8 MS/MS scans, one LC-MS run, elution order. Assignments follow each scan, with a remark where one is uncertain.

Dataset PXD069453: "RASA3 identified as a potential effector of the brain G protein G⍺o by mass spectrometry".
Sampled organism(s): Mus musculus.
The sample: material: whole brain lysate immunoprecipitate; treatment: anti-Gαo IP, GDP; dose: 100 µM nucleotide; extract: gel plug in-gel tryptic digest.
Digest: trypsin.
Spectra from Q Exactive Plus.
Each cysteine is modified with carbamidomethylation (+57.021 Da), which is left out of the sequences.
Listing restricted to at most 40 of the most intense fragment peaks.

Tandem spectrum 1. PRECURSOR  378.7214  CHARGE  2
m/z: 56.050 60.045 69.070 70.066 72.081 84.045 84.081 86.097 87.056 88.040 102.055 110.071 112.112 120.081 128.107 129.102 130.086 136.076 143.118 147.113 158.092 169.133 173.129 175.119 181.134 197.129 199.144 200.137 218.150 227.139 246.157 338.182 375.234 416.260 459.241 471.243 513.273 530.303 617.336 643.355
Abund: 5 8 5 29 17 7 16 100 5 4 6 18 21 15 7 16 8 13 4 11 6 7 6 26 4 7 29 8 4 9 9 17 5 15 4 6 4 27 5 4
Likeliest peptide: (+26.02)-LSNGLAR
Certainty: fairly high, 85%
Mods: an acetaldehyde adduct on the N-terminus | Monoisotopic mass: 755.4290 Da | Cleavages seen: 5 of 6
Identified fragments:
Imm-L/I: 86.097
a2: 199.144
y5: 530.303
y1: 175.119
a1: 112.112
y4: 416.260
b2: 227.139
y2: 246.157
Imm-S: 60.045
y1-NH3: 158.092
y6: 617.336
Imm-N: 87.056
y5-NH3: 513.273

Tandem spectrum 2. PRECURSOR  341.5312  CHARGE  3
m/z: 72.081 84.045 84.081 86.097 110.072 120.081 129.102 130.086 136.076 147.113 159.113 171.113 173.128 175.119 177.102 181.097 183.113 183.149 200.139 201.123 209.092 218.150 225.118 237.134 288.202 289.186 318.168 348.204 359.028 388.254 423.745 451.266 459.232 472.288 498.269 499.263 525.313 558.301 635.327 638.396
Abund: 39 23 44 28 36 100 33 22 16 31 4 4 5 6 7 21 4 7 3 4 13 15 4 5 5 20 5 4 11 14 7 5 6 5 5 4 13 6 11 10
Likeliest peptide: GFT(-18.01)PLHVAAK
Certainty: fairly high, 85%
Mods: dehydration on T3 | Monoisotopic mass: 1021.5709 Da | Cleavages seen: 6 of 9
Identified fragments:
Imm-F: 120.081
Imm-K-NH3: 84.081
Imm-V: 72.081
Imm-H: 110.072
y1-H2O: 129.102
y1: 147.113
Imm-L/I: 86.097
y1-NH3: 130.086
int(T(-18.01)P): 181.097
y3: 289.186
y2: 218.150
y4: 388.254
y5: 525.313
b6: 635.327
y6: 638.396
a2: 177.102
int(HV): 237.134
b5: 498.269
b6²⁺: 318.168
y2-NH3: 201.123
int(PLH): 348.204
int(VA): 171.113
y2-H2O: 200.139

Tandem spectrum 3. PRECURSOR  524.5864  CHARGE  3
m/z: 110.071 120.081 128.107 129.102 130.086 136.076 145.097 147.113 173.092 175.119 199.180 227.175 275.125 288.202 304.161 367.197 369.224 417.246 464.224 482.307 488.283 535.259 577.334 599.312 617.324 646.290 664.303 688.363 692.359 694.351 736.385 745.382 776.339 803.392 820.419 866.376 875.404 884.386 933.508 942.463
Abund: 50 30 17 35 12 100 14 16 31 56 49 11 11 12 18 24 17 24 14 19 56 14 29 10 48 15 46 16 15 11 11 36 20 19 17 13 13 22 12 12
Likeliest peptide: (+42.01)-IGGHGAEYGAEALER
Certainty: medium, 80%
Identified fragments:
Imm-Y: 136.076
y1: 175.119
y4: 488.283
Imm-H: 110.071
y5: 617.324
b7: 664.303
y7: 745.382
y3: 417.246
b9: 884.386
y2: 304.161
a1: 128.107
y6: 688.363
b7-H2O: 646.290
b5: 464.224
b6: 535.259
b9-H2O: 866.376
y5-H2O: 599.312

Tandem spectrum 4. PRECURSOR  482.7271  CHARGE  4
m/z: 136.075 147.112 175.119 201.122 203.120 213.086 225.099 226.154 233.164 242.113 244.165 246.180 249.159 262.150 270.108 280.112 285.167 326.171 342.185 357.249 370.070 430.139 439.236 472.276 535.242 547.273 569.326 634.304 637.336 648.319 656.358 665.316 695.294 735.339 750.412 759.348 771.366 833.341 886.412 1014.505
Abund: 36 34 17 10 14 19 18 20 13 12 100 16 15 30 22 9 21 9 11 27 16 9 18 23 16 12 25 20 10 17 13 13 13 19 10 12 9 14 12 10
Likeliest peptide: (+26.02)-NECFLSHKDDSPDLPK
Certainty: fairly high, 90%
Mods: an acetaldehyde adduct on the N-terminus | Monoisotopic mass: 1926.8782 Da | Cleavages seen: 10 of 15
Identified fragments:
y2: 244.165
y1: 147.112
y3: 357.249
y5: 569.326
y4: 472.276
b2: 270.108
y5²⁺: 285.167
y2-H2O: 226.154
int(PD): 213.086
int(SH): 225.099
y6: 656.358
a2: 242.113
y8: 886.412
y9: 1014.505
int(LS): 201.122
b3: 430.139
int(PDL): 326.171

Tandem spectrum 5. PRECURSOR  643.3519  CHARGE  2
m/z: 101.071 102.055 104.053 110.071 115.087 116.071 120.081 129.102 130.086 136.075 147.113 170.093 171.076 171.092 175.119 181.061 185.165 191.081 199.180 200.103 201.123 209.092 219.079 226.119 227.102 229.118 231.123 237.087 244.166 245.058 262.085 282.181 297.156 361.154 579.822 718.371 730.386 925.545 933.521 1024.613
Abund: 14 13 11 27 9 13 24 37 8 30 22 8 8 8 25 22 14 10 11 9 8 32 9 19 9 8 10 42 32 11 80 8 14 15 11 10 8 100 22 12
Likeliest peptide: NM(+15.99)VPQ(+0.98)QALVIR
Certainty: very low, 20%
Other candidates: NM(+15.99)VPQQ(+0.98)ALVIR (very low, 15%)
The peaks do not settle the modification site.
Identified fragments (top candidate):
y8: 925.545
b2: 262.085
y1: 175.119
b3: 361.154
b3-CH4SO: 297.156
Imm-Q: 101.071
y9: 1024.613
Imm-M: 104.053
b2-NH3: 245.058

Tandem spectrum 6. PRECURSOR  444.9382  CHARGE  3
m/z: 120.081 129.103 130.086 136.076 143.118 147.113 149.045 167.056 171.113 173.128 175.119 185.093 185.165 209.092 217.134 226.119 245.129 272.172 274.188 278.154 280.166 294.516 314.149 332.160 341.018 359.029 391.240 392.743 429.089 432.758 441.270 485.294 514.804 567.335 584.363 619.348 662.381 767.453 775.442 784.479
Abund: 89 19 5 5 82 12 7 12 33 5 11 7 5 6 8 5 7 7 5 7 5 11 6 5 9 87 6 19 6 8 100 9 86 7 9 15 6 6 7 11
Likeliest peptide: no peptide assigned

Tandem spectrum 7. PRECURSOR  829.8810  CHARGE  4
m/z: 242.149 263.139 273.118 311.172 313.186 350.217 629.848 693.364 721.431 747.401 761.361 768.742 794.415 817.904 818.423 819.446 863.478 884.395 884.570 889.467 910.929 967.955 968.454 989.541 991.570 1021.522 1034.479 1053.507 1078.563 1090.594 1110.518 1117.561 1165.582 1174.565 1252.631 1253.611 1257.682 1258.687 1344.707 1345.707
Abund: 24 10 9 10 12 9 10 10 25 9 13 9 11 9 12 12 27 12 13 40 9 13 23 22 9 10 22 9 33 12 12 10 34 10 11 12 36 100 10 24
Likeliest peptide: SQGTYSDTKENGIN(+0.98)GELTSADRETAEEVSAR
Certainty: medium, 70%
Other candidates: SQGTYSDTKEN(+0.98)GINGELTSADRETAEEVSAR (very low, 15%)
The peaks do not settle the modification site.
Identified fragments (top candidate):
y18²⁺: 968.454
y29³⁺: 1034.479
y14²⁺: 761.361
y21²⁺: 1110.518
y17²⁺: 910.929
b3: 273.118
y15²⁺: 817.904
y20²⁺: 1053.507

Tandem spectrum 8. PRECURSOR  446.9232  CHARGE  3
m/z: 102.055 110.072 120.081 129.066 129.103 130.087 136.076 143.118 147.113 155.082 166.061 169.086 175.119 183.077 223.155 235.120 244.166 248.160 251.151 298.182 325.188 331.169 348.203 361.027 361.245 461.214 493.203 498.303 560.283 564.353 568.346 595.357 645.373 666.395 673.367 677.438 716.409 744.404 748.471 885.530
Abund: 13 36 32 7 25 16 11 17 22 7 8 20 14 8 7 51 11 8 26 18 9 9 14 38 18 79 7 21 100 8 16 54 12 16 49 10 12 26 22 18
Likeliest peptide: (+42.01)-RFDVLAPHLTK
Certainty: medium, 75%
Identified fragments:
b4: 560.283
b3: 461.214
y5: 595.357
int(PH): 235.120
b5: 673.367
Imm-H: 110.072
Imm-F: 120.081
b6: 744.404
int(HL): 251.151
y1-H2O: 129.103
y1: 147.113
y4: 498.303
y3: 361.245
y5²⁺: 298.182
y1-NH3: 130.087
y6: 666.395
int(PHL): 348.203
a5: 645.373
a6: 716.409
y6-NH3²⁺: 325.188
y2: 248.160
int(HL-CO): 223.155